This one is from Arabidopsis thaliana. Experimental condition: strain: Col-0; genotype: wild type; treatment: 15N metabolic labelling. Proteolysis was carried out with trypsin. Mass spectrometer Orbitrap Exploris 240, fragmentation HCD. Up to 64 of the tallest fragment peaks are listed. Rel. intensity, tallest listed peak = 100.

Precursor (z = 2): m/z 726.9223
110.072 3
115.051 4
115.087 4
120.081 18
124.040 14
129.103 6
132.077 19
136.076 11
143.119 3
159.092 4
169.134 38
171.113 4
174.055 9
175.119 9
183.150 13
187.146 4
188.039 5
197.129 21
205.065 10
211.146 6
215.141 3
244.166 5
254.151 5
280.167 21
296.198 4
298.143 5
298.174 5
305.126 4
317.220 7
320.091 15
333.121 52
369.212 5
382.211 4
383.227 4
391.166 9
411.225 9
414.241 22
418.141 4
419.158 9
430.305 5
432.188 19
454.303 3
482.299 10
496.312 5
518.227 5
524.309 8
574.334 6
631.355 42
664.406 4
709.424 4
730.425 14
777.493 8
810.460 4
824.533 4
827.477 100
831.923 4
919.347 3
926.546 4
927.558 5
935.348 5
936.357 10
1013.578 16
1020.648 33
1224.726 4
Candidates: {"TGAPLSVPVGGATLGR": 0.90}
Modified residues: none; Molecular formula: C63H109N19O20; Precursor error: +14.0 ppm; Matched intensity: 33%; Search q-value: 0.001; Protein's organism: Arabidopsis thaliana; Precursor neutral mass: 1451.830 Da
Peak assignments:
110.072 3 unknown
115.051 4 unknown
115.087 4 unknown
120.081 18 unknown
124.040 14 unknown
129.103 6 unknown
132.077 19 unknown
136.076 11 unknown
143.119 3 unknown
159.092 4 unknown
169.134 38 unknown
171.113 4 unknown
174.055 9 unknown
175.119 9 y1+
183.150 13 unknown
187.146 4 unknown
188.039 5 unknown
197.129 21 unknown
205.065 10 unknown
211.146 6 unknown
215.141 3 unknown
244.166 5 unknown
254.151 5 PVG internal
280.167 21 unknown
296.198 4 VPV internal
298.143 5 unknown
298.174 5 unknown
305.126 4 unknown
317.220 7 unknown
320.091 15 unknown
333.121 52 unknown
369.212 5 APLS internal
382.211 4 PVGGA internal
383.227 4 SVPV internal
391.166 9 unknown
411.225 9 unknown
414.241 22 y9++
418.141 4 unknown
419.158 9 unknown
430.305 5 unknown
432.188 19 unknown
454.303 3 unknown
482.299 10 unknown
496.312 5 unknown
518.227 5 unknown
524.309 8 unknown
574.334 6 y6+
631.355 42 y7+
664.406 4 unknown
709.424 4 unknown
730.425 14 y8+
777.493 8 unknown
810.460 4 unknown
824.533 4 unknown
827.477 100 y9+
831.923 4 unknown
919.347 3 unknown
926.546 4 y10+
927.558 5 unknown
935.348 5 unknown
936.357 10 unknown
1013.578 16 y11+
1020.648 33 unknown
1224.726 4 unknown